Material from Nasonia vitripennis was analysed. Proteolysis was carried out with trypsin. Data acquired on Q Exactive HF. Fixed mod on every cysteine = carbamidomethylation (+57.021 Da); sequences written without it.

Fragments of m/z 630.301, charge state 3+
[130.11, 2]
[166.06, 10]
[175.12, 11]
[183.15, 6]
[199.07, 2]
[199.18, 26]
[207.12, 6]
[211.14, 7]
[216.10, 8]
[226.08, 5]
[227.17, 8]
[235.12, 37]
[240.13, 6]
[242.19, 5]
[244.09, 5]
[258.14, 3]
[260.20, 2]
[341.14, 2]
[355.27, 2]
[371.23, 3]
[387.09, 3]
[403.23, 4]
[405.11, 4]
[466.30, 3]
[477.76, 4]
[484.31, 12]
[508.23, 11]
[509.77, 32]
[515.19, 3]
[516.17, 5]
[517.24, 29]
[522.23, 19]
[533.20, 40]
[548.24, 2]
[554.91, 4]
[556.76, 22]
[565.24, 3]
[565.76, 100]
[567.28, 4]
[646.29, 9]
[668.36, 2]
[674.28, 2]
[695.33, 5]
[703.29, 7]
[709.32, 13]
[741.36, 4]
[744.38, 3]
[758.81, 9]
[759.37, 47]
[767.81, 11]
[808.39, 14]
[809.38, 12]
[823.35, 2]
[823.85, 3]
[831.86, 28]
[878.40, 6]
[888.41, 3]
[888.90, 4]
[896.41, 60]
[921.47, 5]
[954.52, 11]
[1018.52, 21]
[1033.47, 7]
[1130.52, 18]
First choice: LLKECDPHSNEYVER (very strong)
Modifications: only the fixed ones | Elemental formula: C80H125N23O28S | Explained intensity: 76% | Cleavages seen: 11 of 14 | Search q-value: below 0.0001 | Source protein: Eukaryotic translation initiation factor 3 subunit C (A0A7M7QF20) | Location: 433-447 | Residues the ladder does not order: C5-D6, E11-Y12, V13-E14
Marked peaks:
175.12 → y1+
199.18 → a2+
207.12 → PH-CO internal
216.10 → NE-CO internal
226.08 → NE-H2O internal
227.17 → b2+
235.12 → PH internal
240.13 → KE-H2O internal
242.19 → LK internal
244.09 → NE internal
258.14 → KE internal
355.27 → b3+
371.23 → LKE internal
387.09 → ECD-H2O internal
403.23 → y3+
405.11 → ECD internal
466.30 → b4-H2O+
484.31 → b4+
508.23 → y8-H2O++
517.24 → y8++
533.20 → KECD internal
554.91 → y13+++
556.76 → y9-H2O++
565.24 → PHSNE internal
565.76 → y9++
695.33 → y5+
703.29 → y11++
741.36 → b6-H2O+
758.81 → y12-H2O++
759.37 → b6+
767.81 → y12++
809.38 → y6+
823.35 → y13-NH3++
823.85 → y13-NH3++ isotope
831.86 → y13++
878.40 → y7-H2O+
888.41 → y14++
896.41 → y7+
1033.47 → y8+
1130.52 → y9+